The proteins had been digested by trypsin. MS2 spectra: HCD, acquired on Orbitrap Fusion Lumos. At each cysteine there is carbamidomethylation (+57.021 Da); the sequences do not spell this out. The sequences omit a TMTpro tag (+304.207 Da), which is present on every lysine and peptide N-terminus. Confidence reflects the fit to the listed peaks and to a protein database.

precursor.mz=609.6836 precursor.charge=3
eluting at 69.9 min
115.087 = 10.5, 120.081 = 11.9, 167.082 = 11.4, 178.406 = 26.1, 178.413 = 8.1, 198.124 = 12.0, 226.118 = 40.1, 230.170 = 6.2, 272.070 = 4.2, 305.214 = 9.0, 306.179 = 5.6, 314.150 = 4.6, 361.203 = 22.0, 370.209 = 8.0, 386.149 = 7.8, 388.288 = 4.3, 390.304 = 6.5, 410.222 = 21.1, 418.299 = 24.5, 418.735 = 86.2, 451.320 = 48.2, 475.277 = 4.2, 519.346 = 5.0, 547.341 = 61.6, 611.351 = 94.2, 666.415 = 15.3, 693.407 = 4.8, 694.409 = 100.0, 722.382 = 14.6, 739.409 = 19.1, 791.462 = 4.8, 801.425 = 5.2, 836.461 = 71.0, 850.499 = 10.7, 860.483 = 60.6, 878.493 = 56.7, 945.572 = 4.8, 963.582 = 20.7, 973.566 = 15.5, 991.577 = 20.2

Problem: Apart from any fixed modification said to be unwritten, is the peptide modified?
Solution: Nope.

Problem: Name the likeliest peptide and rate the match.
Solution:
  LEFPSLPQCK (firm)

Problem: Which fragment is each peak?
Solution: 120.081 = Imm-F | 198.124 = PQ-CO internal | 226.118 = PQ internal | 305.214 = whole tag | 306.179 = y2++ | 370.209 = y3++ | 386.149 = PQC internal | 390.304 = a1 | 410.222 = y4-NH3++ | 418.299 = b1 | 418.735 = y4++ | 451.320 = y1 | 475.277 = y5++ | 519.346 = a2 | 547.341 = b2 | 611.351 = y2 | 666.415 = a3 | 694.409 = b3 | 722.382 = y3-NH3 | 739.409 = y3 | 791.462 = b4 | 836.461 = y4 | 850.499 = a5 | 860.483 = b5-H2O | 878.493 = b5 | 963.582 = a6 | 973.566 = b6-H2O | 991.577 = b6

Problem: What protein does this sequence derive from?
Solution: Serine/threonine/tyrosine-interacting protein (STYX, Q8WUJ0), residues 6 to 15.

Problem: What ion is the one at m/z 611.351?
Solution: The signal at m/z 611.351 is annotated y2: the last 2 residues (CK), charge 1+.

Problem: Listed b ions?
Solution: b1, b2, b3, b4, b5 and b6.

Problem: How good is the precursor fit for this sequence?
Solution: From the calculated m/z, 609.6825, an error of +1.8 ppm follows.